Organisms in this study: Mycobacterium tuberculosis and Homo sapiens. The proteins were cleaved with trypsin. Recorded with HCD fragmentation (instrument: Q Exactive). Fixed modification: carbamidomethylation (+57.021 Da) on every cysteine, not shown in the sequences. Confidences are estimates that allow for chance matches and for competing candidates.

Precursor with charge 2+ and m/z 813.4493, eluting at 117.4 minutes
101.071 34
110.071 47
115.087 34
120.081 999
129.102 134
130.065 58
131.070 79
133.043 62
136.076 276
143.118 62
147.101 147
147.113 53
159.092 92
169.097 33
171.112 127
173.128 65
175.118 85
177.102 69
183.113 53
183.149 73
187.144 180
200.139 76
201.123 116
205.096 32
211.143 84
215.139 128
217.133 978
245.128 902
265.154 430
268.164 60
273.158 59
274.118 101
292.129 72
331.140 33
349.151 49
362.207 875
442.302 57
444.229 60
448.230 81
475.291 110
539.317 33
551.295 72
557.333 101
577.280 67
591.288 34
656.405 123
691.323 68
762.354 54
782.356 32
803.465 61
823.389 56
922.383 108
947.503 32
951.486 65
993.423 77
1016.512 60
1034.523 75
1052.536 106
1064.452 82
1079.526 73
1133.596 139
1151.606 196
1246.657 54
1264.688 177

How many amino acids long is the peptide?
Peptide length = 15 residues.

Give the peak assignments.
mz,ion
120.081,imm F
143.118,a_2
171.112,b_2
265.154,y_2
274.118,FGS-H2O internal
292.129,FGS internal
349.151,GFGS internal
362.207,y_3
442.302,KTVL internal
475.291,y_4
591.288,b_6-H2O
823.389,b_8
951.486,b_9
1034.523,b_10-H2O
1052.536,b_10
1133.596,b_11-H2O
1151.606,b_11
1264.688,b_12

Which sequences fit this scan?
IGFGSFVDKTVLPFV
ID confidence: 99%

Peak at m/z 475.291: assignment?
m/z 475.291 is y_4: the last 4 residues (LPFV), charge 1+.